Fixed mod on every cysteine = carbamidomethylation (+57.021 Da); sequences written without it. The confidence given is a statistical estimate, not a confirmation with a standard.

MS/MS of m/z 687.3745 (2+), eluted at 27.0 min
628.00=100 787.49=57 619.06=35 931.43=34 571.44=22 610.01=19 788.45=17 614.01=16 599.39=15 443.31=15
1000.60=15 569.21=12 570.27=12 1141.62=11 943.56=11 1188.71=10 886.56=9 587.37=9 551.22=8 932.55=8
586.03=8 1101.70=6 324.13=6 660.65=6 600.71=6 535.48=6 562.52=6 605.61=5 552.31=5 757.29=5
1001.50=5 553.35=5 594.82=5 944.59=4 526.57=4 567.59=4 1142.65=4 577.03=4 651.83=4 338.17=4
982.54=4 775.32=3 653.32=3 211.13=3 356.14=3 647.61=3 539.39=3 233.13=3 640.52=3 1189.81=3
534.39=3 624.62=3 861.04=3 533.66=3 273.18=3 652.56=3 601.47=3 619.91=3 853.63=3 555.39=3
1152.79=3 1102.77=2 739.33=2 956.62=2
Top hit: GQSTGGVTSRPIIT
Match confidence: confident, 99%
Other possibilities: -
Modifications: none | Mass error: +2.5 ppm | Matched intensity: 72% | Cleavages seen: 10 of 13 | Cleavage: one end was not made by the enzyme
Annotation: 233.13 y2; 273.18 b3; 356.14 b4-H2O; 443.31 y4; 551.22 y11^2; 569.21 b7-H2O; 571.44 b12^2; 587.37 b7; 594.82 y12^2; 599.39 y5; 619.06 b13-H2O^2; 628.00 b13^2; 757.29 b9-H2O; 775.32 b9; 787.49 y7; 788.45 y7 isotope; 886.56 y8; 931.43 b10; 932.55 b10 isotope; 943.56 y9; 944.59 y9 isotope; 982.54 y10-H2O; 1000.60 y10; 1001.50 y10 isotope; 1101.70 y11; 1102.77 y11 isotope; 1141.62 b12; 1142.65 b12 isotope; 1188.71 y12; 1189.81 y12 isotope

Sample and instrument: Recorded for this sample: organism: Limnospira platensis (Arthrospira platensis); material: cell envelope. Protein cleavage by trypsin. Acquisition details: instrument LTQ Orbitrap Elite, fragmentation CID. Fragment m/z values are accurate only to about 0.5.